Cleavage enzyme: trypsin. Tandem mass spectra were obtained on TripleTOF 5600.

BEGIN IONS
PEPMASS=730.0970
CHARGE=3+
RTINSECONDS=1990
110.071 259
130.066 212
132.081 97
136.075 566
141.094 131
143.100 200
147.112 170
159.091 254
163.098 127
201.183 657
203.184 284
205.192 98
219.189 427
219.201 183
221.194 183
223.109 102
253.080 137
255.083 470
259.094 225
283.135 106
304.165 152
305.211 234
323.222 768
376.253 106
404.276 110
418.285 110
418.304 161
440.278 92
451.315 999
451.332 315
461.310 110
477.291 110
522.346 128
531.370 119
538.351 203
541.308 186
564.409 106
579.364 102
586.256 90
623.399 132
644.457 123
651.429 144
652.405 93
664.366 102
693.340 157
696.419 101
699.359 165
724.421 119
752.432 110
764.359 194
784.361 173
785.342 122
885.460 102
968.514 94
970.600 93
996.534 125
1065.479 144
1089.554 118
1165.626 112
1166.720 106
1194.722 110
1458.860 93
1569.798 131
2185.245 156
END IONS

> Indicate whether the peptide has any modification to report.
Yes. To be listed: an iTRAQ 8-plex tag on the N-terminus and an iTRAQ 8-plex tag on K14.

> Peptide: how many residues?
Residue count: 14.

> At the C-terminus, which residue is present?
Residue: lysine (K).

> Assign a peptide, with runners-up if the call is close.
[+304.2054]-LLIHGDQILEEATK[+304.2054]
Estimated confidence: 0.98

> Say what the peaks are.
451.315 y1, 623.399 y3, 752.432 y4, 418.304 b1, 531.370 b2, 644.457 b3, 477.291 b6^2, 541.308 b7^2, 1194.722 b8, 724.421 precursor-NH3^3, 110.071 imm. H, 305.211 cleaved tag

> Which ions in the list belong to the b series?
b1, b2, b3, b6, b7 and b8.